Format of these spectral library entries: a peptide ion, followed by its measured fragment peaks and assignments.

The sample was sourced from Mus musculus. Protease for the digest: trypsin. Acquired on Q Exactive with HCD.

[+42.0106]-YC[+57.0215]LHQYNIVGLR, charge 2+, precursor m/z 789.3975
#1 mz[110.07] = 581 [Imm-H]
#2 mz[120.08] = 79
#3 mz[129.10] = 78
#4 mz[136.08] = 137 [Imm-Y]
#5 mz[175.12] = 291 [y(1)]
#6 mz[178.09] = 284 [a(1)]
#7 mz[205.10] = 150
#8 mz[223.11] = 129
#9 mz[251.15] = 98 [internal LH]
#10 mz[257.09] = 173
#11 mz[266.12] = 131 [internal HQ]
#12 mz[275.10] = 197
#13 mz[320.11] = 73
#14 mz[338.12] = 149 [a(2)]
#15 mz[345.22] = 226 [y(3)]
#16 mz[348.10] = 92 [b(2)-H2O]
#17 mz[366.11] = 377 [b(2)]
#18 mz[388.19] = 116
#19 mz[444.29] = 162 [y(4)]
#20 mz[479.20] = 80 [b(3)]
#21 mz[532.78] = 116
#22 mz[550.30] = 479 [y(9) 2+]
#23 mz[557.38] = 74 [y(5)]
#24 mz[588.26] = 90 [a(4)]
#25 mz[606.85] = 72 [y(10) 2+]
#26 mz[616.25] = 178 [b(4)]
#27 mz[633.28] = 73
#28 mz[671.42] = 234 [y(6)]
#29 mz[686.86] = 124 [y(11) 2+]
#30 mz[744.31] = 142 [b(5)]
#31 mz[780.39] = 338 [prec-H2O 2+]
#32 mz[780.89] = 358 [prec-NH3 2+]
#33 mz[834.48] = 712 [y(7)]
#34 mz[945.51] = 149 [y(8)-NH3]
#35 mz[962.54] = 999 [y(8)]
#36 mz[1021.42] = 76 [b(7)]
#37 mz[1099.60] = 668 [y(9)]
#38 mz[1208.50] = 95
#39 mz[1212.68] = 334 [y(10)]
#40 mz[1372.71] = 73 [y(11)]
ID confidence: good, 85%